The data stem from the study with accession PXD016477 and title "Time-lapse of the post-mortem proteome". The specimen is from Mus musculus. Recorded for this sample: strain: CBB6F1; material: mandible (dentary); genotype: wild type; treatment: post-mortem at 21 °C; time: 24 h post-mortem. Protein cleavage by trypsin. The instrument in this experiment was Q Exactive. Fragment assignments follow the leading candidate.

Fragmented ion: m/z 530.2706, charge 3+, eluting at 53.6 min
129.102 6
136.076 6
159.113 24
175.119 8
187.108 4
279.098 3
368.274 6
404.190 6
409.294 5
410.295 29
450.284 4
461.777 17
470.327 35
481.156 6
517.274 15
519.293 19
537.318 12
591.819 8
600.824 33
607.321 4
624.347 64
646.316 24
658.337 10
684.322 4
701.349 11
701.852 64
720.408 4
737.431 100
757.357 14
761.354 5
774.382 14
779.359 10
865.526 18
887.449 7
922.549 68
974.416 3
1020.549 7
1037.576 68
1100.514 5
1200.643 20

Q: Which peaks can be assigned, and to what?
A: 175.119: y1 +R, 450.284: y3 +FK, 537.318: y4 +S, 624.347: y5 +S, 737.431: y6 +L, 865.526: y7 +K, 922.549: y8 +G, 461.777: y8++, 1037.576: y9 +D, 519.293: y9++, 1200.643: y10 +Y, 600.824: y10++, 658.337: y11++ +D, 701.852: y12++ +S, 187.108: b2 +SV, 607.321: y5-NH3, 720.408: y6-NH3, 1020.549: y9-NH3, 591.819: y10-H2O++, 159.113: a2, 279.098: internal-DY, 481.156: internal-SDYD, 136.076: immonium Y

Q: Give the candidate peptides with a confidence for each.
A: SVSDYDGKLSSFKR 0.99

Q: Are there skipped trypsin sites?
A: Uncut after K8 and K13; total 2.

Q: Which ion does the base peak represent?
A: The peak at m/z 737.431 comes from y6, that is, the last 6 residues (LSSFKR), charge 1+.

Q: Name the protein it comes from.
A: Protein disulfide-isomerase (P4hb, P09103), residues 266 to 279.